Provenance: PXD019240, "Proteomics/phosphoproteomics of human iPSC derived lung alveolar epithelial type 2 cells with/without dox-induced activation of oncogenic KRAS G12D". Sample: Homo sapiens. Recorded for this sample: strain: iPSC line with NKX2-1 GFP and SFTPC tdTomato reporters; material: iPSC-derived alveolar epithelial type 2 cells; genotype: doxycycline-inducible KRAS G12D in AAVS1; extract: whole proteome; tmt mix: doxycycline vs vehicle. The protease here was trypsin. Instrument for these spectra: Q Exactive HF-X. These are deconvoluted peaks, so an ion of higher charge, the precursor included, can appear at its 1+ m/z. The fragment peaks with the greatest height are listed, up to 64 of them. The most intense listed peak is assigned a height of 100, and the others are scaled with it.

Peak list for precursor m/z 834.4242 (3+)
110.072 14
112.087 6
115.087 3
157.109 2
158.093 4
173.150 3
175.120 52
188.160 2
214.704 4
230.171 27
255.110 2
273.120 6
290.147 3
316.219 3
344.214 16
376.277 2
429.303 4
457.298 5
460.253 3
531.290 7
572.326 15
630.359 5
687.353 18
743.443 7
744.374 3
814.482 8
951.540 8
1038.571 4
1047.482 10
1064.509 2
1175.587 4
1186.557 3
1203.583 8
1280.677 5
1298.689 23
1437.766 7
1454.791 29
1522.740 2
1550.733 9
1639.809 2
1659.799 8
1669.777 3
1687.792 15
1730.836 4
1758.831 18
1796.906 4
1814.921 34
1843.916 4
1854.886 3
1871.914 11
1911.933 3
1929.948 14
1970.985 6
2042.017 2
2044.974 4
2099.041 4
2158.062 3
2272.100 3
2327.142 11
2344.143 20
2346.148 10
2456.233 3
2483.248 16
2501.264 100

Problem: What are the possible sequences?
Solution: [TMT6plex]-NIDDGTSDRPYSHALVAGIDR 0.99

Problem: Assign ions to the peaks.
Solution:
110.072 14 imm H
112.087 6 imm R-NH3
115.087 3 n/a
157.109 2 y1-H2O
158.093 4 y1-NH3
173.150 3 n/a
175.120 52 y1
188.160 2 n/a
214.704 4 n/a
230.171 27 tag ion
255.110 2 n/a
273.120 6 y2-NH3
290.147 3 y2
316.219 3 a1
344.214 16 b1
376.277 2 n/a
429.303 4 a2
457.298 5 b2
460.253 3 y4
531.290 7 y5
572.326 15 b3
630.359 5 y6
687.353 18 b4
743.443 7 y7
744.374 3 b5
814.482 8 y8
951.540 8 y9
1038.571 4 y10
1047.482 10 b8
1064.509 2 n/a
1175.587 4 a9
1186.557 3 b9-NH3
1203.583 8 b9
1280.677 5 y12-H2O
1298.689 23 y12
1437.766 7 y13-NH3
1454.791 29 y13
1522.740 2 a12
1550.733 9 b12
1639.809 2 y15-NH3
1659.799 8 a13
1669.777 3 b13-H2O
1687.792 15 b13
1730.836 4 a14
1758.831 18 b14
1796.906 4 y17-H2O
1814.921 34 y17
1843.916 4 a15
1854.886 3 b15-NH3
1871.914 11 b15
1911.933 3 y18-H2O
1929.948 14 y18
1970.985 6 b16
2042.017 2 b17
2044.974 4 y19
2099.041 4 b18
2158.062 3 y20
2272.100 3 n/a
2327.142 11 b20
2344.143 20 n/a
2346.148 10 n/a
2456.233 3 n/a
2483.248 16 n/a
2501.264 100 p

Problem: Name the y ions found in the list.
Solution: y1, y2, y4, y5, y6, y7, y8, y9, y10, y12, y13, y17, y18, y19 and y20.

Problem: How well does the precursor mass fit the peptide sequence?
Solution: The theoretical m/z is 834.4242, which gives an error of -0.1 ppm.

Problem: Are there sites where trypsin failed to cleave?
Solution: Zero.